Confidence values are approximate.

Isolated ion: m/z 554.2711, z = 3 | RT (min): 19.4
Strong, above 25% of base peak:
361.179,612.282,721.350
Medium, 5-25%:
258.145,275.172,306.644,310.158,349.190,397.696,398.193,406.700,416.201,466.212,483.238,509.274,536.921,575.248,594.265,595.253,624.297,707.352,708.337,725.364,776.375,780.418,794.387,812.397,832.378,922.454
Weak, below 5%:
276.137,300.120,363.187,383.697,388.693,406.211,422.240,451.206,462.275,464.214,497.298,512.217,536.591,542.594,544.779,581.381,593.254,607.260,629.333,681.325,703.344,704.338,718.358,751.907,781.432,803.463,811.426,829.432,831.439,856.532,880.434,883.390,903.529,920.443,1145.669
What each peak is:
  275.172 y2 +QK
  422.240 y3 +F
  509.274 y4 +S
  624.297 y5 +D
  721.350 y6 +P
  361.179 y6²⁺
  483.238 b2 +QK(bio)
  612.282 b3 +E
  306.644 b3²⁺
  725.364 b4 +L
  363.187 b4²⁺
  812.397 b5 +S
  406.700 b5²⁺
  258.145 y2-NH3
  703.344 y6-H2O
  832.378 y7-NH3
  416.201 y7-H2O²⁺
  466.212 b2-NH3
  594.265 b3-H2O
  595.253 b3-NH3
  707.352 b4-H2O
  708.337 b4-NH3
  794.387 b5-H2O
  397.696 b5-H2O²⁺
  398.193 b5-NH3²⁺
  922.454 b6-H2O
  276.137 internal FQ
  300.120 internal PDS
  575.248 internal PDSFQ
Shortlist:
* QK(bio)ELSQPDSFQK [0.90]
Modified residues: biotinylation on K2
Formula: C72H113N19O24S
Calculated monoisotopic mass: 1659.7927 Da
Precursor mass error: -0.7 ppm
Observed mass: 1659.791 Da
Residues the ladder does not order: Q1-K2, Q11-K12

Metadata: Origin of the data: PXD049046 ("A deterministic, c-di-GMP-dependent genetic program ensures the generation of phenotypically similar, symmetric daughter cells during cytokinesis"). Species of origin: Myxococcus xanthus. The sample: material: cells; treatment: biotin 100 µM and cephalexin 35 µg/ml; time: 4 h; medium: 1% CTT liquid medium; extract: streptavidin enrichment of biotinylated proteins, on-bead tryptic digest. Enzyme: trypsin. These are HCD spectra acquired on Orbitrap Exploris 480.